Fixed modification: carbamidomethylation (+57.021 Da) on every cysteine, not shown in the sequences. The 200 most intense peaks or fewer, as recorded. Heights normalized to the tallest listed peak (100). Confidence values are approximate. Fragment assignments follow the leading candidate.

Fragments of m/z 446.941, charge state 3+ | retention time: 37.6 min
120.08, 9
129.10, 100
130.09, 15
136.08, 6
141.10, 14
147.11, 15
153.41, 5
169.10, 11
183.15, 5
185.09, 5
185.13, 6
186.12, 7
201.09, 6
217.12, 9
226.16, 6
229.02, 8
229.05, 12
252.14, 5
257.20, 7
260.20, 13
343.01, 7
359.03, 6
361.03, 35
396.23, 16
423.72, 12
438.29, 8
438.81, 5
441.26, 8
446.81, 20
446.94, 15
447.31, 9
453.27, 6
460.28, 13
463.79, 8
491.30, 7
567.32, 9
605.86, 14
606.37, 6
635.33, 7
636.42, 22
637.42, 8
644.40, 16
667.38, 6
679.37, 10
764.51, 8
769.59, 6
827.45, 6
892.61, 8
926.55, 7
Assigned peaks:
129.10: y(1)-H2O
396.23: b(4)-NH3
644.40: y(6)
130.09: y(1)-NH3
446.94: precursor 3+
147.11: y(1)
605.86: y(12) 2+
141.10: b(3)-H2O 2+
460.28: y(4)
260.20: y(2)
169.10: b(2)-NH3
567.32: b(6)
463.79: y(9) 2+
441.26: precursor-NH3 3+
186.12: b(2)
926.55: y(9)
606.37: y(12) 2+ iso1
Sequences that fit:
* KGLNPGKAIAEIK (prob. 0.99)
Theoretical neutral mass: 1337.8031 Da
Bonds covered: 8 of 12
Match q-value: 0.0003
Protein match: Succinate dehydrogenase [ubiquinone] iron-sulfur subunit, mitochondrial (SDHB, P21912)
Taxon: Homo sapiens
Measured neutral mass: 1337.801 Da
Stretches of unproven order: L3-N4, P5-G6, A8-I9, A10-E11

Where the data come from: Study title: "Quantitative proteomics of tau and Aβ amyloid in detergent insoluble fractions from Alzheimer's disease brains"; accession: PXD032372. The specimen is from Homo sapiens. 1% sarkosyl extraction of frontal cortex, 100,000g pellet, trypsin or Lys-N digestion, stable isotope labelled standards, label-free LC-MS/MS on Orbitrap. Sample details: material: frontal cortex; clinical group: Alzheimer's disease. The digestion used Lys-N. Precursors were fragmented using HCD; instrument: Orbitrap Eclipse.